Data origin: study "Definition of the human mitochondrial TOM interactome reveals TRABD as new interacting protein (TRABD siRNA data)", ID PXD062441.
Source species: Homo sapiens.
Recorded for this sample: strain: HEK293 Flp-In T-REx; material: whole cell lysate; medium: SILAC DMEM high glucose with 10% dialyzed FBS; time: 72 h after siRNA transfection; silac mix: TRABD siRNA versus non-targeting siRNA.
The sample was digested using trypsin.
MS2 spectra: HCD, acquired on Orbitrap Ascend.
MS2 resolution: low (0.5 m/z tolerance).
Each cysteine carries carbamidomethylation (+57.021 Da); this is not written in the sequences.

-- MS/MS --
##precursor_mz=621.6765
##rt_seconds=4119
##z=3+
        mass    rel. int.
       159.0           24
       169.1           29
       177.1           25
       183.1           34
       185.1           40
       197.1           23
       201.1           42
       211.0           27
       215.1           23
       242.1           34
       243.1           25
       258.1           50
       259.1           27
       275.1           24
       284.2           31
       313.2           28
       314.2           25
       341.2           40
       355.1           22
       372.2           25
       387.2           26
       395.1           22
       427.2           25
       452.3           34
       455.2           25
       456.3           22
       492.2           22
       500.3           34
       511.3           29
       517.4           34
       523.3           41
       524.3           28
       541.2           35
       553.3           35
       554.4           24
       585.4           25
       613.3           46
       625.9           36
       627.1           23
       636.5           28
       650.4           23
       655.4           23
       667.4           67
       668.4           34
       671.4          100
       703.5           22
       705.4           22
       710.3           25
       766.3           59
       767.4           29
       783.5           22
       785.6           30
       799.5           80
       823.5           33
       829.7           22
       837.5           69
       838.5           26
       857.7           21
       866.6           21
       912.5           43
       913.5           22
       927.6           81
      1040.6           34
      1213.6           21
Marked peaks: {"y(1) +R[+10.0083]": 185.1, "y(2) +V": 284.2, "y(4) +QV": 511.3, "y(5) +C": 671.4, "y(6) +Q": 799.5, "y(7) +Q": 927.6, "y(8) +L": 1040.6, "y(10)++ +PL": 625.9, "b(2) +WA": 258.1, "b(3) +E": 387.2, "b(4) +L": 500.3, "b(5) +L": 613.3, "b(6) +P": 710.3, "b(7) +L": 823.5, "imm. W": 159.0}
Likeliest peptide: WAELLPLLQQCQVVR[+10.0083] (0.99)
Elemental formula: C78[13C]6H137N19[15N]4O22S
Calculated mass: 1862.0112 Da
Matched intensity: 31%
Source protein: Ribonuclease inhibitor (RNH1, P13489)
Position in protein: 20-34
Residues the ladder does not order: W1-A2, Q12-V13